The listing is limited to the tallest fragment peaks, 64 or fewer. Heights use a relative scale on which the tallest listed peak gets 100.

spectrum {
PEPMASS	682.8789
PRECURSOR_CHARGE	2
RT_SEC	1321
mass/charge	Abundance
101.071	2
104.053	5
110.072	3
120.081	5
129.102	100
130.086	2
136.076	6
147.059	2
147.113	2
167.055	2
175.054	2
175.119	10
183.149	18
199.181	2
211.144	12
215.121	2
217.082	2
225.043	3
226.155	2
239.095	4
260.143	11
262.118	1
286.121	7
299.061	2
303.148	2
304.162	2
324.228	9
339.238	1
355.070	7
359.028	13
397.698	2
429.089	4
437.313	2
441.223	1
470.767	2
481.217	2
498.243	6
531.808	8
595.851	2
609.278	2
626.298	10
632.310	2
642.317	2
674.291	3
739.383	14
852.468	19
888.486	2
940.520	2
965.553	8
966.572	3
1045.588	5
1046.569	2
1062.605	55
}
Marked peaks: 175.12 is y(1) +R, 304.16 is y(2) +E, 441.22 is y(3) +H, 498.24 is y(4) +G, 626.30 is y(5) +Q, 739.38 is y(6) +L, 852.47 is y(7) +L, 965.55 is y(8) +I, 1062.61 is y(9) +P, 531.81 is y(9) 2+, 595.85 is y(10) 2+ +K, 175.05 is b(1) +[Carbamyl]-M, 303.15 is b(2) +K, 481.22 is y(4)-NH3, 609.28 is y(5)-NH3, 1045.59 is y(9)-NH3, 286.12 is b(2)-NH3, 147.06 is a(1), 183.15 is int PI-CO, 211.14 is int PI, 226.16 is int KP, 324.23 is int PIL, 339.24 is int KPI, 437.31 is int PILL, 101.07 is immonium Q, 104.05 is immonium M, 110.07 is immonium H
Proposed peptide: [Carbamyl]-MKPILLQGHER
Confidence: 99%
Modifications: carbamylation on the N-terminus
Chemical formula: C59H101N19O16S
Mass error: +2.8 ppm
Source protein: Eukaryotic translation initiation factor 3 subunit I (EIF3I, Q13347)
Position in protein: 1-11

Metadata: Sample source (organism): Homo sapiens. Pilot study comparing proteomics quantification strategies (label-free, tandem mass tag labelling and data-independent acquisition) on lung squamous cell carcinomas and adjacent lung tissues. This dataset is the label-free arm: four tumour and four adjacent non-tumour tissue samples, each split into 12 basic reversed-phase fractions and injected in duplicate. Experimental condition: material: lung tissue; clinical group: lung squamous cell carcinoma tumor; method: label-free LC-MS/MS, Q Exactive, basic reversed-phase fractionation; fraction: bRPLC fraction 11. The proteins underwent trypsin digestion. How were the ions fragmented? By HCD.